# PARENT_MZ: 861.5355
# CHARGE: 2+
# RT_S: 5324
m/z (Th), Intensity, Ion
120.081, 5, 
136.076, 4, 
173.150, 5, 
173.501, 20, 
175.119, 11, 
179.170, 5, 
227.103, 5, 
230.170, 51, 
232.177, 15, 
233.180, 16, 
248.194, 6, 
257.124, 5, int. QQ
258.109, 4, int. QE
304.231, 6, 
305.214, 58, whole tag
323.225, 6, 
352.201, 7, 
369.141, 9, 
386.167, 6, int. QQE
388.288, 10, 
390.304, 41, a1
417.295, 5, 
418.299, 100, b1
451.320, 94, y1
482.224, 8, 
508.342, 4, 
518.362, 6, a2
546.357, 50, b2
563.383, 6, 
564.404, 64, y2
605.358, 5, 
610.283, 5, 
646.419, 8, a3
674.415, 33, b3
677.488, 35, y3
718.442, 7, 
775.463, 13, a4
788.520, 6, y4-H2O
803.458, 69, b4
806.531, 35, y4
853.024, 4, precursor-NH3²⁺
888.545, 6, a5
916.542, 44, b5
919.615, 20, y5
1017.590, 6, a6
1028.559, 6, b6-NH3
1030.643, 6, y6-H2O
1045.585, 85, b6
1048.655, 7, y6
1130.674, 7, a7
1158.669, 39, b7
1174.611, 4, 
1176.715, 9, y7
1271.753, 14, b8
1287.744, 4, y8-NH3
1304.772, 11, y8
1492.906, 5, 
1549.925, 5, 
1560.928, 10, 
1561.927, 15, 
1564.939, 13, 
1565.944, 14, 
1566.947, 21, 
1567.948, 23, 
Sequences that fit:
1. (tmtpro)-LQQEIEILK(tmtpro) (high)
Modified residues: a TMTpro tag on the N-terminus and a TMTpro tag on K9
Molecular formula: C66[13C]14H138N14[15N]4O22
Calculated mass: 1721.0584 Da
Bond coverage: 8 of 8
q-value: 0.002
From protein: Coiled-coil domain-containing protein 93 (Ccdc93, Q5BJT7)
Residues: 414-422
Species: Rattus norvegicus
Observed mass: 1721.056 Da
Residues whose order the peaks leave open: none

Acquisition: The analysed material came from Rattus norvegicus. Recorded for this sample: material: whole brain. The sample was digested using trypsin. Fragmentation: HCD; instrument: Orbitrap Fusion.